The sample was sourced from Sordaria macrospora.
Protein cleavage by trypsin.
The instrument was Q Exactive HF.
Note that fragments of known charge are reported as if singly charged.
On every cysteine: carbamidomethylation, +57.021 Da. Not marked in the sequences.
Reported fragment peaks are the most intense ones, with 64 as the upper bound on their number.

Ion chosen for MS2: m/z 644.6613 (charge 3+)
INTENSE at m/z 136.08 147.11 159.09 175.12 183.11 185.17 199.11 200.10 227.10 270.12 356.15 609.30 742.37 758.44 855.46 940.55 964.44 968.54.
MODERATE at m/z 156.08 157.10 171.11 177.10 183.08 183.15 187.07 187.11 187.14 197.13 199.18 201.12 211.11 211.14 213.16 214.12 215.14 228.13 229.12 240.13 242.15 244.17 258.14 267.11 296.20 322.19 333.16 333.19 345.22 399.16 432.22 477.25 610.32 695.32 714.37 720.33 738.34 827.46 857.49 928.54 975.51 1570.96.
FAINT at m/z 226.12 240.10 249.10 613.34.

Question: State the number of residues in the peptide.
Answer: Length: 16 residues.

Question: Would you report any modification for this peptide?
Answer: No modifications to list.

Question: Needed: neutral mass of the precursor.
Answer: Neutral mass = 3 × (m/z − 1.00728) = 1930.962 Da.

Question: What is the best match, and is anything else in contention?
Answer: VREVEELLPEEPIEHN
Certainty: secure, 99%

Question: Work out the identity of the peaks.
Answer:
mz,ion
742.37,b6
855.46,b7
968.54,b8
964.44,y8
609.30,y5
356.15,internal PEE
270.12,y2
940.55,a8
827.46,a7
399.16,y3
477.25,internal PIEH
720.33,y6-H2O
695.32,internal PEEPIE
738.34,y6
613.34,b5

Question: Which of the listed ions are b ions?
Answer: b5, b6, b7 and b8.

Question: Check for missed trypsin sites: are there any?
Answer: 1, on the C-terminal side of R2.